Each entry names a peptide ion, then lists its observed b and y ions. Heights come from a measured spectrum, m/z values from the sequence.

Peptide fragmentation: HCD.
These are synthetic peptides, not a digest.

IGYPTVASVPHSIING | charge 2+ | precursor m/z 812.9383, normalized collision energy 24
171.113 5 b2
190.082 7 y2
303.166 8 y3
334.176 11 b3
631.345 13 b6
646.354 100 y13 2+
661.859 8 b13 2+
702.382 8 b7
718.401 17 b14 2+
727.886 21 y14 2+
737.394 44 y7
836.462 6 y8
888.483 8 b9
923.495 14 y9
994.532 29 y10
1093.600 10 y11
1194.648 8 y12
1291.700 29 y13
1322.710 6 b13

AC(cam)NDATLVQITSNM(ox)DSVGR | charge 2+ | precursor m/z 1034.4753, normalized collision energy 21
232.140 41 y2
532.182 19 b5
633.230 19 b6
746.314 30 b7
794.346 18 y7
845.382 56 b8
881.378 53 y8
973.441 26 b9
982.426 92 y9
1086.525 47 b10
1095.510 44 y10
1187.573 21 b11
1223.568 100 y11
1322.637 56 y12
1435.721 22 y13
1536.769 25 y14

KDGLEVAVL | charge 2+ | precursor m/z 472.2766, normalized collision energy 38
132.102 100 y1
231.170 30 y2
244.129 26 b2
301.151 7 b3
321.676 1 b6 2+
414.235 19 b4
543.277 66 b5
642.346 77 b6
713.383 66 b7
812.451 5 b8

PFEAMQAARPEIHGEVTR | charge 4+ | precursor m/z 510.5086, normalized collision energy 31
175.119 20 y1
245.128 48 b2
276.167 4 y2
349.683 60 y6 2+
374.171 22 b3
375.235 12 y3
406.225 44 y7 2+
445.208 15 b4
445.909 4 y12 3+
488.595 11 y13 3+
493.578 11 b13 3+
501.745 20 b9 2+
504.278 16 y4
512.586 6 b14 3+
519.272 15 y9 2+
532.275 43 y14 3+
550.271 4 b10 2+
555.600 5 b15 3+
555.955 60 y15 3+
561.299 100 y5
597.323 15 y10 2+
598.969 85 y16 3+
614.793 28 b11 2+
632.841 36 y11 2+
647.992 76 y17 3+
668.360 70 y12 2+
671.335 10 b12 2+
698.358 15 y6
732.389 81 y13 2+
797.910 50 y14 2+
833.428 86 y15 2+
897.949 14 y16 2+
1002.483 4 b9
1037.537 5 y9

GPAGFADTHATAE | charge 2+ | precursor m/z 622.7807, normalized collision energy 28
148.060 27 y1
155.081 100 b2
219.098 32 y2
226.119 79 b3
283.140 40 b4
320.145 11 y3
391.182 6 y4
427.693 12 b9 2+
430.208 43 b5
463.212 15 b10 2+
481.714 2 y9 2+
501.246 14 b6
510.225 3 y10 2+
513.736 34 b11 2+
528.241 15 y5
545.744 1 y11 2+
549.254 23 b12 2+
594.270 30 y12 2+
616.273 8 b7
629.289 26 y6
717.320 1 b8
744.316 26 y7
815.353 66 y8
854.379 12 b9
925.416 16 b10
962.421 31 y9
1019.443 66 y10
1026.464 13 b11
1090.480 42 y11
1097.501 5 b12

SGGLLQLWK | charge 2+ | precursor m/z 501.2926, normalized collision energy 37
145.061 71 b2
147.113 50 y1
202.082 84 b3
315.166 21 b4
333.192 100 y2
344.213 3 y5 2+
400.755 1 y6 2+
446.276 62 y3
574.335 32 y4
669.393 1 b7
687.419 64 y5
800.503 7 y6
857.524 14 y7
914.546 9 y8

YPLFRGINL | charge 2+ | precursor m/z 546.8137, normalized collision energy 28
132.102 4 y1
246.145 7 y2
261.123 13 b2
339.192 1 b5 2+
359.229 1 y3
367.703 1 b6 2+
374.207 3 b3
416.250 1 y4
416.756 2 y7 2+
424.245 1 b7 2+
465.282 100 y8 2+
481.266 8 b8 2+
521.276 1 b4
572.352 4 y5
677.377 1 b5
719.420 22 y6
734.398 1 b6
832.504 36 y7
847.482 6 b7
929.557 20 y8
961.525 3 b8

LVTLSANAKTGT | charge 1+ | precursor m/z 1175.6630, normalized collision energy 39
213.160 100 b2
314.207 76 b3
406.230 30 y4
477.267 11 y5
514.324 11 b5

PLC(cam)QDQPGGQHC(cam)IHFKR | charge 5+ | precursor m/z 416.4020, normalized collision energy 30
175.119 64 y1
211.144 35 b2
225.645 7 y3 2+
294.174 10 y4 2+
303.214 9 y2
371.175 56 b3
394.870 10 y9 3+
413.877 58 y10 3+
430.732 29 y6 2+
446.228 100 y11 3+
450.282 52 y3
499.261 46 y7 2+
587.341 64 y4
591.801 15 y9 2+
614.260 33 b5
700.425 27 y5
860.456 42 y6
997.515 9 y7